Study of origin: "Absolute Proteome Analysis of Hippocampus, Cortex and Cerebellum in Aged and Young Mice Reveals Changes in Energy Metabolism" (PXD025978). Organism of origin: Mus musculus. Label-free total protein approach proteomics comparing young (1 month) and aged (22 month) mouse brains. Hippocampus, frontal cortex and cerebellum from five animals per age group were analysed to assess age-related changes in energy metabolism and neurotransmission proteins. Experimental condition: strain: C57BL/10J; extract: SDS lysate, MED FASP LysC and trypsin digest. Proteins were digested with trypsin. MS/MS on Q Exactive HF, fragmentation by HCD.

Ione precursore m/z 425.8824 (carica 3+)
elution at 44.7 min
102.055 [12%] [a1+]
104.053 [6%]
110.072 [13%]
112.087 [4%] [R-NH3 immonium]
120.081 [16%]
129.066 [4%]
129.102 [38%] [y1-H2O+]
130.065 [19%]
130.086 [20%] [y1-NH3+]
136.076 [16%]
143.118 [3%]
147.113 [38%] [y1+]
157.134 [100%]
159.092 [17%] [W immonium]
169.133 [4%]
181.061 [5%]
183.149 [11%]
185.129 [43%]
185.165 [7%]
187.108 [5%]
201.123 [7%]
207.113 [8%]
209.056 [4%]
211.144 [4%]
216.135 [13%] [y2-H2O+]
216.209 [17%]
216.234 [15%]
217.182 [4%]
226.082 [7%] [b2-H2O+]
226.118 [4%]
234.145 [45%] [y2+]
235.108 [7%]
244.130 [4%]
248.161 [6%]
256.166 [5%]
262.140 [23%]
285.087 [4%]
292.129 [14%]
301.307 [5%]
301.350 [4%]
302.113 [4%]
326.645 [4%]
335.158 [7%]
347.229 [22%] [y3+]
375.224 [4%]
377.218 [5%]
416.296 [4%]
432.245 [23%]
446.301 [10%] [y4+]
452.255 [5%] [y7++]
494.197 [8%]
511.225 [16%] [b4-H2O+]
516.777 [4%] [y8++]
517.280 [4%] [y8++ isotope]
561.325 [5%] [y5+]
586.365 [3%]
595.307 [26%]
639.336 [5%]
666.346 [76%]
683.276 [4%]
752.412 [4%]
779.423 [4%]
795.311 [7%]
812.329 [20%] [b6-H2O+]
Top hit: ENERWDVISK (99%)
Mods: none
Chemical formula: C55H86N16O19
Calculated mass: 1274.6255 Da
Matched intensity: 33%
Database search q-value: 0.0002
Source protein: Asparagine--tRNA ligase, cytoplasmic (Nars1, Q8BP47)
Measured neutral mass: 1274.625 Da
Order not fixed by the main ion series: E1-N2, R4-W5